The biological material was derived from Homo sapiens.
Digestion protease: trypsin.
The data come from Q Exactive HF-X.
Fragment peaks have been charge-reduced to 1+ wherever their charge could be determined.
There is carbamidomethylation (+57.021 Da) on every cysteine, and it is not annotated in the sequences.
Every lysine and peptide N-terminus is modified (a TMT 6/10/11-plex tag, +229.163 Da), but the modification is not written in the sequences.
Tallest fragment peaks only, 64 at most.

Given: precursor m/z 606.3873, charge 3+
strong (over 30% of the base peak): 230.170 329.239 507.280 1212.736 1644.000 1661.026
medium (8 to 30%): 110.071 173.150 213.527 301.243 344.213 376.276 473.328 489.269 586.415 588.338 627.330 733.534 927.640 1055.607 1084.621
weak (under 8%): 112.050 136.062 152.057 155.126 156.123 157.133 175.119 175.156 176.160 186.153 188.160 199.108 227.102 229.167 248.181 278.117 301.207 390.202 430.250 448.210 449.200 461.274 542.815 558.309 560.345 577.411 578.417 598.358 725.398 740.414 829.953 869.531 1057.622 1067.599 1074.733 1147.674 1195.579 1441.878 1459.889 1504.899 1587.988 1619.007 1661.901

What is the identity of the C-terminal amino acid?
Lysine (K)

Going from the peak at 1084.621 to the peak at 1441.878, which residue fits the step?
The spacing of 357.257 matches lysine (K) with a TMT 6/10/11-plex tag, whose residue mass is 357.258.

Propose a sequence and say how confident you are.
VREELIDKK
Estimated confidence: 0.90

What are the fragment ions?
230.170 -> tag ion; 301.243 -> a1; 329.239 -> b1; 376.276 -> y1; 542.815 -> b7++; 733.534 -> y2; 1067.599 -> b7-NH3; 1074.733 -> y5; 1084.621 -> b7; 1441.878 -> b8

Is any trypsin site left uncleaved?
After R2 and K8; 2 in total.

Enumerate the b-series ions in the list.
b1, b7 and b8.

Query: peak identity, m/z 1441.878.
You are looking at b8 at m/z 1441.878, which corresponds to the first 8 residues (VREELIDK), charge 1+.

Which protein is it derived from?
Isoleucine--tRNA ligase, cytoplasmic (IARS1, P41252), residues 809 to 817.